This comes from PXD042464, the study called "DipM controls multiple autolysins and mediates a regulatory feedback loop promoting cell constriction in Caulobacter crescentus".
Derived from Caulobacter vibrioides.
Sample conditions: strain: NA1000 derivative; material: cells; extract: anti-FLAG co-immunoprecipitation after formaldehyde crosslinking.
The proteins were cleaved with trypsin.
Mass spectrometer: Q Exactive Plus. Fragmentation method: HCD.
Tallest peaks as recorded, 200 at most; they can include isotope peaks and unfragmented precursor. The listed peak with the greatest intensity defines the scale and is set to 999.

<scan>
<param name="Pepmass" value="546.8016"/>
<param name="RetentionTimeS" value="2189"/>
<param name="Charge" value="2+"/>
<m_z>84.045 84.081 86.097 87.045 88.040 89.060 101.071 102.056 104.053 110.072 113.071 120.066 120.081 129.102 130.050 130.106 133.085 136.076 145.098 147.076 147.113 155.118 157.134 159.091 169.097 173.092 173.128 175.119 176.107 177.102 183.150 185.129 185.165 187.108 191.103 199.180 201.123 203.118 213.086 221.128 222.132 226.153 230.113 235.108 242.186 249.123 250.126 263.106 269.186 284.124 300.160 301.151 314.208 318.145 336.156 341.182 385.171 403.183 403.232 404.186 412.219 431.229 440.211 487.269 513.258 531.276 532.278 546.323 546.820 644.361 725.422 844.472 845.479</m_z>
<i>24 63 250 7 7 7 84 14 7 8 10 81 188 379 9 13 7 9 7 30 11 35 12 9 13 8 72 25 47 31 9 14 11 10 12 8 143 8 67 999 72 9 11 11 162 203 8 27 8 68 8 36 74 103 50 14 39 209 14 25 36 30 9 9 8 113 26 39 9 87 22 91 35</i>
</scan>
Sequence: TFSIIKPDAT (very high, 99%)
Molecular formula: C50H81N11O16; Share of listed intensity explained: 77%; Bonds covered: 7 of 9; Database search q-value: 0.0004; Protein: Nucleoside diphosphate kinase (ndk, B8GW43); Residues: 5-14; Peptide ends: one end was not made by the enzyme; Order not shown by the fragments: T1-F2, P7-D8
Interpreted peaks:
a2: 221.13
imm L/I: 86.10
y4: 403.18
b2: 249.12
imm F: 120.08
internal IK: 242.19
internal SI: 201.12
y5: 531.28
b3-18: 318.15
y8: 844.47
y6: 644.36
y1: 120.07
internal SII: 314.21
internal SI-28: 173.13
a2 13C: 222.13
internal PDA: 284.12
internal PD: 213.09
imm K-17: 84.08
b3: 336.16
y4-18: 385.17
internal KPDA: 412.22
y8 13C: 845.48
b4-18: 431.23
y5 13C: 532.28
y4 13C: 404.19
y1-18: 102.06
internal KPD: 341.18
y2: 191.10
internal FS: 235.11
internal KP: 226.15
b9^2: 487.27
y2-18: 173.09
b2 13C: 250.13
imm D: 88.04